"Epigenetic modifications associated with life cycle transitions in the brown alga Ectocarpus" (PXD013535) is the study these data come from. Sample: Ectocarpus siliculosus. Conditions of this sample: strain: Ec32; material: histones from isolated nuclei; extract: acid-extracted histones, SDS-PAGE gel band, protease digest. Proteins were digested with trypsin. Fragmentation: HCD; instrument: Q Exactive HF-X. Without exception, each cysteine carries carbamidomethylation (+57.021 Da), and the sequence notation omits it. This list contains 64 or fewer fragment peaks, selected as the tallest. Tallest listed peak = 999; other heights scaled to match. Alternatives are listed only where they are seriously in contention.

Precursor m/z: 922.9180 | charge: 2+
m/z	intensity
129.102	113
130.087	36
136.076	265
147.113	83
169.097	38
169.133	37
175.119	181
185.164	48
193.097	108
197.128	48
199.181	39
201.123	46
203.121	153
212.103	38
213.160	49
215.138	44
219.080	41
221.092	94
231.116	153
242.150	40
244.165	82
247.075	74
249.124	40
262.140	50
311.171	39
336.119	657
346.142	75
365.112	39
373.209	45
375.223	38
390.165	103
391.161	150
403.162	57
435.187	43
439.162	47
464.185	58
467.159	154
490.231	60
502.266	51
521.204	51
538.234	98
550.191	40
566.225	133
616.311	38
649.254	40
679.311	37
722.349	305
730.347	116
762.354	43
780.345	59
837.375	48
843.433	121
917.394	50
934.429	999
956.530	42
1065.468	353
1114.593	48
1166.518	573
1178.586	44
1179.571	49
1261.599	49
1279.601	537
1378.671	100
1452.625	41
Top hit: GYDMVLTMPDSMSLER
Reliability: 99%
Not ruled out: none
PTMs: none; Molecular formula: C77H125N19O27S3; Calculated monoisotopic mass: 1843.8154 Da; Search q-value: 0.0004; Source protein: Cysteine synthase (CYS, D7G5F6); Stretches of unproven order: G1-Y2, S11-E15
Assigned peaks:
- 934.43: y8
- 336.12: b3
- 1166.52: y10
- 1279.60: y11
- 1065.47: y9
- 722.35: y6
- 136.08: immonium Y
- 175.12: y1
- 467.16: b4
- 203.12: internal-MV-CO
- 231.12: internal-MV
- 566.23: b5
- 193.10: a2
- 1378.67: y12
- 538.23: a5
- 221.09: b2
- 346.14: internal-DMV
- 247.08: internal-DM
- 917.39: y8-NH3
- 213.16: internal-VL
- 1261.60: y11-H2O
- 197.13: internal-LT-H2O
- 185.16: internal-VL-CO
- 837.38: y7
- 439.16: a4
- 201.12: internal-SL
- 215.14: internal-LT
- 762.35: b7-H2O
- 219.08: internal-SM
- 679.31: b6